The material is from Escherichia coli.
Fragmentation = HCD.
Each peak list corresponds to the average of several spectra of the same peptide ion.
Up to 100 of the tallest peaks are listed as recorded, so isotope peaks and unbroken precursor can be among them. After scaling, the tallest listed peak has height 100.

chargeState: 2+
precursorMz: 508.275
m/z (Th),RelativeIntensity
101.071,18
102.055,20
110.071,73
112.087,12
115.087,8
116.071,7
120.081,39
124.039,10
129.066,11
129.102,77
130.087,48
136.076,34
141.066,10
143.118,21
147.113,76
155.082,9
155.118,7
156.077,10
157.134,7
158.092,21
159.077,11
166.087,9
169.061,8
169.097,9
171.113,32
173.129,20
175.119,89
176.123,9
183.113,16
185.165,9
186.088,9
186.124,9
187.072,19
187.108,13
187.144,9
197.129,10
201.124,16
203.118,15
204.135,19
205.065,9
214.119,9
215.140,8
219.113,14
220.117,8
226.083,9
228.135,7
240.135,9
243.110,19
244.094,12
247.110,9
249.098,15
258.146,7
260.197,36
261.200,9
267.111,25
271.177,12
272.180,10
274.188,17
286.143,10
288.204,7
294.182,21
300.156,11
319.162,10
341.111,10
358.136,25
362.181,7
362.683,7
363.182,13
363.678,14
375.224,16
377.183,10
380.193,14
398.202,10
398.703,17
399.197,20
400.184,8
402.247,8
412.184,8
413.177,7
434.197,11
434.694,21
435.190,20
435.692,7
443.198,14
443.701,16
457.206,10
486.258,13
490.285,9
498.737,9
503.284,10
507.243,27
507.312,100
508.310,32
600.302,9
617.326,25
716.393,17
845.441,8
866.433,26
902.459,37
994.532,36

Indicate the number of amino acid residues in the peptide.
The peptide is 9 residues long.

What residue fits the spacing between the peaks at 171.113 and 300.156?
The peaks are 129.043 apart, matching glutamate (E) with residue mass 129.043.

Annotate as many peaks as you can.
147.113 [y1 +K], 260.197 [y2 +L], 375.224 [y3 +D], 503.284 [y4 +Q], 617.326 [y5 +N], 716.393 [y6 +V], 845.441 [y7 +E], 902.459 [y8 +G], 171.113 [b2 +IG], 300.156 [b3 +E], 129.102 [y1-18], 130.087 [y1-17], 486.258 [y4-17], 600.302 [y5-17], 143.118 [a2], 286.143 [int(GEV)], 358.136 [int(NQD)], 400.184 [int(GEVN)], 457.206 [int(VNQD)], 101.071 [immonium Q], 102.055 [immonium E], 261.200 [y2 isotope]

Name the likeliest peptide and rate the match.
IGEVNQDLK - firm

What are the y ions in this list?
y1, y2, y3, y4, y5, y6, y7 and y8.